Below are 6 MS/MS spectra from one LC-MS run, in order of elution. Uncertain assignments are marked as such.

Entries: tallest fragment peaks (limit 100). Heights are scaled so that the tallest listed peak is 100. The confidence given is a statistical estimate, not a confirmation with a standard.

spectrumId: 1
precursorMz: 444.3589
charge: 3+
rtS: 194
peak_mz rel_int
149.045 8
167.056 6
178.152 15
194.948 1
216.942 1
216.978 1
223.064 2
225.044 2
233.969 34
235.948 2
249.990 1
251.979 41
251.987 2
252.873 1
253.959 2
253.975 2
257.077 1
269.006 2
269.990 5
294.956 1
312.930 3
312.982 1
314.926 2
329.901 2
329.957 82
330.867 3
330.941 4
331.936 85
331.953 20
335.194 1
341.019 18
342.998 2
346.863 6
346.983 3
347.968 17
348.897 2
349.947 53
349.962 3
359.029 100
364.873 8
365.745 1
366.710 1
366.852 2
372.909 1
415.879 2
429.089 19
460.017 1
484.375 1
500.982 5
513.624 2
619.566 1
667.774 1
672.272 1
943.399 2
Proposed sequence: no reliable match

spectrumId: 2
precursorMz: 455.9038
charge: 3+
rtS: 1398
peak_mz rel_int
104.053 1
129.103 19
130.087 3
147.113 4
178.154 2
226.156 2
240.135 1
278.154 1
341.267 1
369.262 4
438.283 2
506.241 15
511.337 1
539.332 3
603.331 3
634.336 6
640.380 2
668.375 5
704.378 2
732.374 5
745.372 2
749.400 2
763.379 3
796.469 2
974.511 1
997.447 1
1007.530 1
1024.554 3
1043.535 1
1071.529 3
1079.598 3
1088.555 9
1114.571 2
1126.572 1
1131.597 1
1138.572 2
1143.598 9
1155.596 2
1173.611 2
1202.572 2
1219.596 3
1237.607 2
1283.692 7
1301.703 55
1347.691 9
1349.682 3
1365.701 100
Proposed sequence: RVISM(ox)EKGGNMK
Chance of being right: 0.99
Modifications: oxidation on M5
Error: -0.6 ppm
Matched intensity: 65%
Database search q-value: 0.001
Explained peaks: 104.053 is imm(M); 129.103 is y1-H2O; 130.087 is y1-NH3; 147.113 is y1; 278.154 is y2; 341.267 is a3; 369.262 is b3; 438.283 is b4-H2O; 506.241 is y5; 539.332 is b5-CH4SO; 603.331 is b5; 634.336 is y6; 668.375 is b6-CH4SO; 704.378 is a6; 732.374 is b6; 745.372 is y7-H2O; 763.379 is y7; 796.469 is b7-CH4SO; 974.511 is b9; 997.447 is y9; 1024.554 is b10-CH4SO; 1071.529 is b10-NH3; 1088.555 is b10; 1155.596 is b11-CH4SO; 1202.572 is b11-NH3; 1219.596 is b11; 1365.701 is p

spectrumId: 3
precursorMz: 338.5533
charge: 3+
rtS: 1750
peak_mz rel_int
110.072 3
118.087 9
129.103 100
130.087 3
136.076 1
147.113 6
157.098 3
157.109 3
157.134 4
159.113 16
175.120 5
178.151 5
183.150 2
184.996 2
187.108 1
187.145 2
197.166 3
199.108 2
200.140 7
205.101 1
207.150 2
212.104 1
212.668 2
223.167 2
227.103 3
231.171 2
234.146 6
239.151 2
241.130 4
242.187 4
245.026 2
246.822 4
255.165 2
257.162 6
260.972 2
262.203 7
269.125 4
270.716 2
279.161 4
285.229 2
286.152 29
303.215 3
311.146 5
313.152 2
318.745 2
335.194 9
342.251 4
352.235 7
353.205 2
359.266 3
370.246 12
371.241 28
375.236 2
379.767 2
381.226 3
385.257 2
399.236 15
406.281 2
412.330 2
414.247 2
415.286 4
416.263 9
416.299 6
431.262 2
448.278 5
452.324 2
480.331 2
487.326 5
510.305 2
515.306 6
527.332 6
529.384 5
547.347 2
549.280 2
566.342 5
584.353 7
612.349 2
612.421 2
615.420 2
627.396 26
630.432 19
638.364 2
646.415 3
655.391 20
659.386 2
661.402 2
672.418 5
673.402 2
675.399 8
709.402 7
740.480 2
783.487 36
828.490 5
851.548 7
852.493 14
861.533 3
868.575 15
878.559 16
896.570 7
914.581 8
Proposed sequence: RELKGAKLV
Chance of being right: 0.98
Modifications: none
Error: -1.2 ppm
Matched intensity: 40%
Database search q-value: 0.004
Protein's organism: Homo sapiens
Explained peaks: 118.087 is y1; 231.171 is y2; 255.165 is b4-H2O^2+; 257.162 is int. KGA; 269.125 is b2-NH3; 286.152 is b2; 359.266 is y3; 370.246 is int. LKGA; 371.241 is a3; 381.226 is b3-H2O; 385.257 is int. KGAK; 399.236 is b3; 487.326 is y5; 510.305 is b4-NH3; 527.332 is b4; 566.342 is b5-H2O; 584.353 is b5; 615.420 is y6; 627.396 is a6; 638.364 is b6-NH3; 655.391 is b6; 783.487 is b7; 868.575 is a8; 878.559 is b8-H2O; 896.570 is b8

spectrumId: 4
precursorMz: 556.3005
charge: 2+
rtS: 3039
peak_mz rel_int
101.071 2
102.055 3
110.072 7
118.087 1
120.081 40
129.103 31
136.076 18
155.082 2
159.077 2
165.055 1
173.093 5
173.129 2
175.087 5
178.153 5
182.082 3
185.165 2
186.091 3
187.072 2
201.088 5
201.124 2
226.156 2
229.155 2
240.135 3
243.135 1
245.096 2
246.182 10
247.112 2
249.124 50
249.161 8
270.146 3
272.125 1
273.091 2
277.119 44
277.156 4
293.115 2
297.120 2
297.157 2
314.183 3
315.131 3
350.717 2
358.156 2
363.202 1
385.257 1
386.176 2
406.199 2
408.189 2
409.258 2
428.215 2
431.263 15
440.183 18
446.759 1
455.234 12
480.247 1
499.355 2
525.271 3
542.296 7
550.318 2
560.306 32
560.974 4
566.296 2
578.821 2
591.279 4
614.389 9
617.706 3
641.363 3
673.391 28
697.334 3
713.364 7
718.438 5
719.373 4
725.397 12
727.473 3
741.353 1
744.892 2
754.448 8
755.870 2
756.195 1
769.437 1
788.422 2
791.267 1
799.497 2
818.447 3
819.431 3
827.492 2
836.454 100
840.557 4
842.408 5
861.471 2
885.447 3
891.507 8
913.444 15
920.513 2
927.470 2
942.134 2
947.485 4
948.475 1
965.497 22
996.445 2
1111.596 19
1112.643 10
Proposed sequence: no reliable match

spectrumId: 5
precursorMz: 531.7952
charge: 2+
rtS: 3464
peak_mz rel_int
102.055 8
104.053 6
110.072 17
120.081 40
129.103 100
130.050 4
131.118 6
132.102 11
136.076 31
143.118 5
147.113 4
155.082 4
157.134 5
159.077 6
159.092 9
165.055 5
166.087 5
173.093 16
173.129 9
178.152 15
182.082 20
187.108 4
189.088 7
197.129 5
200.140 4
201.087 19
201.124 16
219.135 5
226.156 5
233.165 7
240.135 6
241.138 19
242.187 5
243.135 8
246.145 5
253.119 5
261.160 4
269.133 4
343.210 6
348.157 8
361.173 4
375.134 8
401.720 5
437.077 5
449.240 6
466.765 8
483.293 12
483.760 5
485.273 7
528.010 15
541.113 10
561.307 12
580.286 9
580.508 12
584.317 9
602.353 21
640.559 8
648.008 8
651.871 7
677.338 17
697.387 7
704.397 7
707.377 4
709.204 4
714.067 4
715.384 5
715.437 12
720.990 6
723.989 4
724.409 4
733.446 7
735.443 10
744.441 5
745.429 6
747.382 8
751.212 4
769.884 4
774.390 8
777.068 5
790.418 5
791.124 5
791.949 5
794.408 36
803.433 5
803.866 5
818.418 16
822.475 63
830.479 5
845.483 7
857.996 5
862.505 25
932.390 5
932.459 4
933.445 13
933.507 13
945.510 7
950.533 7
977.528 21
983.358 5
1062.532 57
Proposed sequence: AEFLLKQDV
Chance of being right: 0.90
Modifications: none
Error: +0.1 ppm
Matched intensity: 16%
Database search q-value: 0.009
Protein's organism: Homo sapiens
Explained peaks: 102.055 is imm(E); 120.081 is imm(F); 173.093 is a2; 201.087 is b2; 348.157 is b3; 361.173 is y3; 602.353 is y5; 715.437 is y6; 830.479 is b7; 845.483 is y7-NH3; 862.505 is y7; 945.510 is b8

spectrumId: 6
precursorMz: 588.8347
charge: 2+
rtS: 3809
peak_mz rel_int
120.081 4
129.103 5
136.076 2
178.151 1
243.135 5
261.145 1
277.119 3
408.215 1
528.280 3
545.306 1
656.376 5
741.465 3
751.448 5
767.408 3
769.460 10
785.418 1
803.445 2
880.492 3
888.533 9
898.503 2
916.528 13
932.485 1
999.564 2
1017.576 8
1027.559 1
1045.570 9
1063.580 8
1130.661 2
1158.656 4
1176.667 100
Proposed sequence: LEREKLLEF
Chance of being right: 0.95
Modifications: none
Error: -0.2 ppm
Matched intensity: 78%
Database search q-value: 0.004
Protein's organism: Homo sapiens
Explained peaks: 120.081 is imm(F); 243.135 is b2; 277.119 is y2-H2O; 408.215 is y3; 528.280 is b4; 656.376 is b5; 741.465 is a6; 751.448 is b6-H2O; 769.460 is b6; 916.528 is y7-H2O; 1045.570 is y8-H2O; 1063.580 is y8; 1176.667 is p

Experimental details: The biological material was derived from Homo sapiens. Sample conditions: strain: ECN90 beta-cell line; material: pancreatic beta cells; treatment: interferon-alpha; fraction: even HPLC fractions pool. Protease: none. MS instrument: Q Exactive HF.